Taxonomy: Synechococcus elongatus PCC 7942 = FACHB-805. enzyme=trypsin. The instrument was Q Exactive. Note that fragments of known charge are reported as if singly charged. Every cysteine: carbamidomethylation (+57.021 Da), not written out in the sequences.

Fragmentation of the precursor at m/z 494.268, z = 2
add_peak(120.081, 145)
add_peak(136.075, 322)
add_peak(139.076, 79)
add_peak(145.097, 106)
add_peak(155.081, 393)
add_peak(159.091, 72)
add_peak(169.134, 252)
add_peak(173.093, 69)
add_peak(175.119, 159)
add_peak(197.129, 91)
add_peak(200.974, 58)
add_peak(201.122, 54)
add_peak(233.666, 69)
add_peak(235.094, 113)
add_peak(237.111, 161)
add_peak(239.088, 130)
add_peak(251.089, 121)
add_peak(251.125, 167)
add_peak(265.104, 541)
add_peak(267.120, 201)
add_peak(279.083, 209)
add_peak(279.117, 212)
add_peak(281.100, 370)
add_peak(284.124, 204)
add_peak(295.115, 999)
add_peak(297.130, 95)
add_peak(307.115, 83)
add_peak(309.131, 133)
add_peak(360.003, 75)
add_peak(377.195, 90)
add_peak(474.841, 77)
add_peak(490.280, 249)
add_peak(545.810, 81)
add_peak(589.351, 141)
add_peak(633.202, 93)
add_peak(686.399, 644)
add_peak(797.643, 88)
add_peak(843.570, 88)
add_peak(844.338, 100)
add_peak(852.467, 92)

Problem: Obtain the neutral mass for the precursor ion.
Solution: M = (m/z − 1.00728) × 2 = 986.521 Da.

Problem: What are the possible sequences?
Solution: ATEPVLAMR
Confidence: 0.99

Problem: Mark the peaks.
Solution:
y6+: 686.399
b2-H2O+: 155.081
y4+: 490.280
b3-H2O+: 284.124
y1+: 175.119
y5+: 589.351
a2+: 145.097
y3+: 377.195
b2+: 173.093

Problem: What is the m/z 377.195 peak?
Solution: At m/z 377.195 the ion is y3+, which denotes the last 3 residues (AMR), charge 1+.

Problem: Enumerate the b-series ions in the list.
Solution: b2.

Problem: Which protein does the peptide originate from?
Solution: Photosystem II CP43 reaction center protein (psbC, P11004), residues 450 to 458; the same sequence is also encoded elsewhere (other genes: 1).

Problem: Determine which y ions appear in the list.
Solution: y1, y3, y4, y5 and y6.